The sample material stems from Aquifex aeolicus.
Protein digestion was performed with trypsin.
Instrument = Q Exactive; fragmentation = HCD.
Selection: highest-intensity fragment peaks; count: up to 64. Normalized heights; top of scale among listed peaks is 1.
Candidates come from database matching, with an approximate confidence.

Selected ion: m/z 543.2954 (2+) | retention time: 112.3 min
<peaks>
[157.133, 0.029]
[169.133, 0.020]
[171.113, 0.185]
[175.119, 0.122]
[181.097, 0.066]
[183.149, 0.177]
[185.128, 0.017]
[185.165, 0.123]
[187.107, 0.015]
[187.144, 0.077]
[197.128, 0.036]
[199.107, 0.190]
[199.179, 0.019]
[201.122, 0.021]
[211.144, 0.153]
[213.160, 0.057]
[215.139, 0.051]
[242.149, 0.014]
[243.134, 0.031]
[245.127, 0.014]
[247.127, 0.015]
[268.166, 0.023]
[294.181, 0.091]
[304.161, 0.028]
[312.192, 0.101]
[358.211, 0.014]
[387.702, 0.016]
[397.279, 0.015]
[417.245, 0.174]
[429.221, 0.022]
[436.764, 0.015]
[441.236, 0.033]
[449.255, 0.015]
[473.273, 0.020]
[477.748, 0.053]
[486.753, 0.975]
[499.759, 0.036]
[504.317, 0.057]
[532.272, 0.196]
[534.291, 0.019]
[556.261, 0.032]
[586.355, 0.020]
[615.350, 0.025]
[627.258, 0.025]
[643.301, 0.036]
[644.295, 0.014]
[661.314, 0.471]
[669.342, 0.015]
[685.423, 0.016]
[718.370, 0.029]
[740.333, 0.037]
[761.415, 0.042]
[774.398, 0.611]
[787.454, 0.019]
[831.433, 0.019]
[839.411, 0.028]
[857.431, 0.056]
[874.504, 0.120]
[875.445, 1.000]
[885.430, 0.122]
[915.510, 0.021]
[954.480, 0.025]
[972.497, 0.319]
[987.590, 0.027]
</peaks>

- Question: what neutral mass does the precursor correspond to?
  Result 1084.576 Da; calc: (m/z − 1.00728) × 2.

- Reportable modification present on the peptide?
  No.

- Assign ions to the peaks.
  int(PT-CO) = 171.11 | y1 = 175.12 | int(PT-H2O) = 181.10 | a2 = 183.15 | int(TL-CO) = 187.14 | int(TL-H2O) = 197.13 | int(PT) = 199.11 | b2 = 211.14 | int(TL) = 215.14 | int(LE) = 243.13 | b3-H2O = 294.18 | y2 = 304.16 | b3 = 312.19 | y6^2 = 387.70 | y3 = 417.25 | y7-H2O^2 = 429.22 | int(PTLE) = 441.24 | y8-H2O^2 = 477.75 | y8^2 = 486.75 | y4 = 532.27 | precursor-H2O^2 = 534.29 | int(PTLED) = 556.26 | y5-H2O = 643.30 | y5 = 661.31 | b6 = 669.34 | y6 = 774.40 | y7-H2O = 857.43 | y7 = 875.45 | y8-H2O = 954.48 | y8 = 972.50

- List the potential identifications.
  LPTLEDLER, 99%

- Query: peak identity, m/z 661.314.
  The annotation at m/z 661.314 is y5, which stands for the last 5 residues (EDLER), charge 1+.

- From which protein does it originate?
  NADH-quinone oxidoreductase subunit C/D 2 (nuoC2, O67335), residues 179 to 187.